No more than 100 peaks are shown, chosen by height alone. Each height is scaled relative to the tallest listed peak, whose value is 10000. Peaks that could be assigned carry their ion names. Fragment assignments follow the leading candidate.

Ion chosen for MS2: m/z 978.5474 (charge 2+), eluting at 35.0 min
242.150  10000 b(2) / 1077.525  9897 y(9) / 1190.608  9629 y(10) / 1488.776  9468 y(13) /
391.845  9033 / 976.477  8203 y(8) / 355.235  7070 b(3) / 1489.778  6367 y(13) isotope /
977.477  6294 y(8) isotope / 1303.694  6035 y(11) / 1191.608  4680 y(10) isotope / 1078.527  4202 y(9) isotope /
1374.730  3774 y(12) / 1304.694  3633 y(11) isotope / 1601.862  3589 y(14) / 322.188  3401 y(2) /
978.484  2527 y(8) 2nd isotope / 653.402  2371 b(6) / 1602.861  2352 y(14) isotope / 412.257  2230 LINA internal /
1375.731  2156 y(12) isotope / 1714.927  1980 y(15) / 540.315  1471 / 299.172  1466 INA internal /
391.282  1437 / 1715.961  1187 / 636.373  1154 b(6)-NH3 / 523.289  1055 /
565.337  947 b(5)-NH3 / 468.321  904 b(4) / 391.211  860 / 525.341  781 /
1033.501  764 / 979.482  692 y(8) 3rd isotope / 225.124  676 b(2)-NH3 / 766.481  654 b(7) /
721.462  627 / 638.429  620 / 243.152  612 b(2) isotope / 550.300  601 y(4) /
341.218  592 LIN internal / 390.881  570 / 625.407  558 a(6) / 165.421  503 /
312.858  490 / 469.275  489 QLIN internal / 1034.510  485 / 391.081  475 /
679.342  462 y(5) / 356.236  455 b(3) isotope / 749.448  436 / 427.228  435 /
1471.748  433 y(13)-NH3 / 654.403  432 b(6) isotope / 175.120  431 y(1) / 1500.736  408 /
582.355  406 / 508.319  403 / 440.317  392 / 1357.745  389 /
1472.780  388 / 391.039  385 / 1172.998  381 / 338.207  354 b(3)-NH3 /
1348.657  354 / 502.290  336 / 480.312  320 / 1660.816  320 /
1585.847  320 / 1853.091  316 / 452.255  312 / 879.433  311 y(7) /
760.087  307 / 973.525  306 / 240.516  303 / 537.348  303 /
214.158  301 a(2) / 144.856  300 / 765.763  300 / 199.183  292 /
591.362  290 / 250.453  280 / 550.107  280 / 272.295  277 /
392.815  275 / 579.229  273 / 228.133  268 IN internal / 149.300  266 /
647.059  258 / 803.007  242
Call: LQLINALITPAEELDFR - 99%
Mods: none
Precursor error: +3.8 ppm
Cleavages seen: 13 of 16
Protein: Protein diaphanous homolog 1 (DIAPH1, O60610)
Protein's organism: Homo sapiens
Specificity: one end was not made by the enzyme
Order taken from the database: L1-Q2, A11-E12, L14-D15

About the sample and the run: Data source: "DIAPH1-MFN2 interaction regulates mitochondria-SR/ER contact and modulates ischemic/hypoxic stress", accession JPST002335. In terms of species, the sample is from Homo sapiens. Conditions of this sample: material: purified recombinant proteins (DIAPH1 inhibitory domain and MFN2 cytosolic GTPase domain). Protease: trypsin. Measured on LTQ Orbitrap Velos (HCD).